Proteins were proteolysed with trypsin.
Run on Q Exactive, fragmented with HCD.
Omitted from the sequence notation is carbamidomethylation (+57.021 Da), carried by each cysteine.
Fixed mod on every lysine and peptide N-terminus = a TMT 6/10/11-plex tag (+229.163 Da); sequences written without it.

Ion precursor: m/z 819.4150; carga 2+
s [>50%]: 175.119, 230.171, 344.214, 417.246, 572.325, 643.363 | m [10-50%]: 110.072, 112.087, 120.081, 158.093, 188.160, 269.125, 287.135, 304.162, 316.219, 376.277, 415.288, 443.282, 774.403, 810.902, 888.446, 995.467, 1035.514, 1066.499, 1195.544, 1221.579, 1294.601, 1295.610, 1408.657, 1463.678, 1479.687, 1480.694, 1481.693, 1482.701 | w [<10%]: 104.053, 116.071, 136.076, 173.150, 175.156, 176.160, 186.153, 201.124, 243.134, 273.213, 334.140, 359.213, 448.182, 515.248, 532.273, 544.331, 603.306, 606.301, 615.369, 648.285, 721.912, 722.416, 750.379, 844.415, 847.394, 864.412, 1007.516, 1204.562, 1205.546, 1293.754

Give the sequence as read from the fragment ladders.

From precursor m/z 819.4150 and charge 2+, the neutral mass comes to 1636.815 Da.

y ladder (C-terminus first), start = water + proton (19.018):
y1 175.119: +156.101 = R
y2 304.162: +129.043 = E
y3 417.246: +113.084 = L/I
y4 532.273: +115.027 = D
y5 603.306: +71.033 = A
y6 750.379: +147.073 = F
y8 995.467: +245.088 = a gap consistent with M + N
y9 1066.499: +71.032 = A
y10 1195.544: +129.045 = E
y11 1294.601: +99.057 = V
Gap from the last y ion to MH+: 343.22 = N with the terminal +229.16

The b ions, taken from the N-terminus, build up from a proton (1.007):
b1 344.214: +343.207 = N with the terminal +229.16
b2 443.282: +99.068 = V
b3 572.325: +129.043 = E
b4 643.363: +71.038 = A
b5 774.403: +131.040 = M
b6 888.446: +114.043 = N
b7 1035.514: +147.068 = F
b(n) 1221.579: +186.065 = a gap consistent with W, or A + D, or E + G
From the final b ion to the whole peptide (MH+ minus water): 398.23 = an unassigned stretch

NVEAMNFADIER, calculated mass 1636.808 Da, is the peptide that was matched. The ladders do not distinguish L from I.

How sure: secure, 99%
Annotation:
417.25,y3
175.12,y1
230.17,whole tag
344.21,b1
572.33,b3
643.36,b4
888.45,b6
120.08,imm. F
1221.58,b9
774.40,b5
443.28,b2
415.29,a2
1066.50,y9
316.22,a1
1195.54,y10
287.14,y2-NH3
158.09,y1-NH3
810.90,p-NH3^2
1295.61,y11 M+1
1294.60,y11
112.09,imm. R-NH3
995.47,y8
304.16,y2
1035.51,b7
104.05,imm. M
532.27,y4
544.33,a3
334.14,internal FAD
515.25,y4-NH3
1204.56,b9-NH3
750.38,y6
243.13,internal IE
1007.52,a7
603.31,y5
847.39,y7-NH3
448.18,internal NFAD
615.37,a4